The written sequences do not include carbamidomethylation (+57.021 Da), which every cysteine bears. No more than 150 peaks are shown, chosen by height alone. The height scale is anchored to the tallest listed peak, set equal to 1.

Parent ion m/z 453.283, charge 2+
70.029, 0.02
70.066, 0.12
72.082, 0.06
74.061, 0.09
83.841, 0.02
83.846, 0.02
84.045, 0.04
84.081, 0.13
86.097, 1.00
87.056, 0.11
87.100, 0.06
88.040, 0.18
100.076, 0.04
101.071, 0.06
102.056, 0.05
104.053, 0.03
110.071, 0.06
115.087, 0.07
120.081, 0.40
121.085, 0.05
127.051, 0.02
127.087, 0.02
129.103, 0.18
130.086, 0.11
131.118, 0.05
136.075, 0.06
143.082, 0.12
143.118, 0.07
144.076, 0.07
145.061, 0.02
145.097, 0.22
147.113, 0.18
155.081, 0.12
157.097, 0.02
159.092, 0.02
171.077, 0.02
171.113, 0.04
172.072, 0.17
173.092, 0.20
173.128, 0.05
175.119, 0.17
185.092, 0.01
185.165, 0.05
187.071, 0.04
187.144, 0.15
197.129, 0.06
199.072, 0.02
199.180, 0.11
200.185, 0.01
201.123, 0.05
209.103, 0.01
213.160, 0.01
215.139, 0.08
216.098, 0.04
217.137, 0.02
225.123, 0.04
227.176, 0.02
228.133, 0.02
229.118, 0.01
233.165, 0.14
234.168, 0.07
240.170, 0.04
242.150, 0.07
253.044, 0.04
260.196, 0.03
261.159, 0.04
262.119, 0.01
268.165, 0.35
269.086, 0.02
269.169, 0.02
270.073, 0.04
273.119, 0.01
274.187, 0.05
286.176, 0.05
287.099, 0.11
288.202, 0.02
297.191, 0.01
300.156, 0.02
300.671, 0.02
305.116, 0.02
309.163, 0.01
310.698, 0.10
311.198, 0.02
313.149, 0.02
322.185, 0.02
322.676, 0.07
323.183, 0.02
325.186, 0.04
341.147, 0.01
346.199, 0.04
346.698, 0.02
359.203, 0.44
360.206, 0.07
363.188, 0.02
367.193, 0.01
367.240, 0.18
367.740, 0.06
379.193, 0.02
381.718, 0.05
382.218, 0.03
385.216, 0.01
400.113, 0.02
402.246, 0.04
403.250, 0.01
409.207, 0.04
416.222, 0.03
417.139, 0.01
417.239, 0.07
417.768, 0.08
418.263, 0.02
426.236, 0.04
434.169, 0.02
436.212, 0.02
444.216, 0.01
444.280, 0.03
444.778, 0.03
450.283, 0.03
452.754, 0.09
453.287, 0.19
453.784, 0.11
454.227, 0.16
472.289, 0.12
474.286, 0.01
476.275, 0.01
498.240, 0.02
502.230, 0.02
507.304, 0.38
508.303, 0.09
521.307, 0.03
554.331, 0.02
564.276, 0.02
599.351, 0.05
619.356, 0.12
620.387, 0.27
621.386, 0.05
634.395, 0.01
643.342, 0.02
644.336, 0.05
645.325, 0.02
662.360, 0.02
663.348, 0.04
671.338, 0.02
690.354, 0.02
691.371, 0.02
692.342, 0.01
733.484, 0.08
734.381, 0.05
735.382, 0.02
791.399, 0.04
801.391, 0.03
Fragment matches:
* 175.119 = y1 +R
* 322.185 = y2 +F
* 450.283 = y3 +K
* 507.304 = y4 +G
* 620.387 = y5 +L
* 310.698 = y5++
* 367.240 = y6++ +L
* 417.768 = y7++ +T
* 173.092 = b2 +AT
* 286.176 = b3 +L
* 155.081 = b2-H2O
* 268.165 = b3-H2O
* 145.097 = a2
* 444.280 = parent-H2O++
* 143.118 = int. LG-CO
* 171.113 = int. LG
* 187.144 = int. TL-CO
* 197.129 = int. TL-H2O
* 199.180 = int. LL-CO
* 215.139 = int. TL
* 227.176 = int. LL
* 74.061 = immonium T
* 84.081 = immonium K-NH3
* 86.097 = immonium L/I
* 120.081 = immonium F
* 87.100 = immonium L/I iso1
* 121.085 = immonium F iso1
* 200.185 = int. LL-CO iso1
* 269.169 = b3-H2O iso1
* 311.198 = y5++ iso1
* 367.740 = y6++ iso1
* 508.303 = y4 iso1
* 621.386 = y5 iso1
Rank 1: ATLLGKFR
ID confidence: 99%
PTMs: none | Elemental formula: C42H72N12O10 | Matched intensity: 45% | Bonds covered: 7 of 7 | Organism: Psylliodes chrysocephalus | Neutral mass: 904.551 Da | Residues whose order the peaks leave open: none

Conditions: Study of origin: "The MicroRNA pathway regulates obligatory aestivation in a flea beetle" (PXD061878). The sample material stems from Psylliodes chrysocephalus. Recorded for this sample: material: whole body, adult females (pool of 4). Protease for the digest: trypsin. The fragmentation method was HCD, and the measurements were made on Q Exactive.